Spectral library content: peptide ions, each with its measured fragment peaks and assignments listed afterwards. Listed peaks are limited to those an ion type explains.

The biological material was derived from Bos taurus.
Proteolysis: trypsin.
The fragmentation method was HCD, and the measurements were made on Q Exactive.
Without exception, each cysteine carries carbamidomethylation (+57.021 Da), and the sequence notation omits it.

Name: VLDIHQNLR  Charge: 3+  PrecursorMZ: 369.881
m/z 175.12: 2207 "y1"
m/z 185.16: 4231 "a2"
m/z 201.12: 2942 "int. LD-28"
m/z 229.12: 970 "int. LD"
m/z 251.15: 1335 "int. IH"
m/z 334.19: 10000 "y5^2"
m/z 366.18: 1296 "int. DIH"
m/z 390.73: 4102 "y6^2"
m/z 402.25: 1908 "y3"
m/z 448.24: 4365 "y7^2"
m/z 504.78: 4375 "y8^2"
m/z 512.29: 770 "y4-18"
m/z 530.30: 7725 "y4"
m/z 667.36: 5498 "y5"
m/z 780.44: 1116 "y6"
Certainty: 99%

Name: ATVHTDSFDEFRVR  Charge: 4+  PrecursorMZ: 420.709
m/z 145.10: 2661 "a2"
m/z 175.12: 5373 "y1"
m/z 289.18: 3373 "y4^2"
m/z 338.18: 6459 "int. TVH"
m/z 353.70: 3659 "y5^2"
m/z 411.22: 3758 "y6^2"
m/z 470.22: 8140 "y11^3"
m/z 528.27: 5392 "y8^2"
m/z 585.78: 2846 "y9^2"
m/z 636.30: 10000 "y10^2"
m/z 704.83: 3987 "y11^2"
Certainty: 99%

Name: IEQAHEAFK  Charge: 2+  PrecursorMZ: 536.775
m/z 147.11: 10000 "y1"
m/z 215.14: 7330 "a2"
m/z 243.13: 4443 "b2"
m/z 407.20: 4956 "y7-17^2"
m/z 471.23: 4791 "y8-18^2"
m/z 631.32: 3579 "y5"
m/z 702.36: 4048 "y6"
m/z 813.40: 3249 "y7-17"
m/z 830.42: 6278 "y7"
m/z 959.45: 4513 "y8"
Certainty: 99%

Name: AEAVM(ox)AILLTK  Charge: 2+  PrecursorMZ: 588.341
m/z 147.11: 5985 "y1"
m/z 173.09: 7872 "a2"
m/z 201.09: 10000 "b2"
m/z 272.13: 8458 "b3"
m/z 474.33: 2982 "y4"
m/z 658.45: 5407 "y6"
m/z 741.49: 4475 "y7-64"
m/z 805.48: 9947 "y7"
m/z 911.59: 3324 "y9-64"
m/z 975.59: 3907 "y9"
Certainty: 99%

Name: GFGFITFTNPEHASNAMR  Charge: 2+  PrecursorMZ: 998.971
m/z 262.12: 3737 "b3"
m/z 381.19: 5366 "a4"
m/z 409.19: 4213 "b4"
m/z 578.27: 2662 "y5"
m/z 649.31: 2601 "y6"
m/z 738.33: 3489 "y13^2"
m/z 752.38: 2453 "b7-18"
m/z 786.37: 2002 "y7"
m/z 990.46: 5759 "precursor-17^2"
m/z 1126.51: 7957 "y10"
m/z 1227.55: 8366 "y11"
m/z 1374.61: 5591 "y12"
m/z 1475.67: 10000 "y13"
Certainty: 99%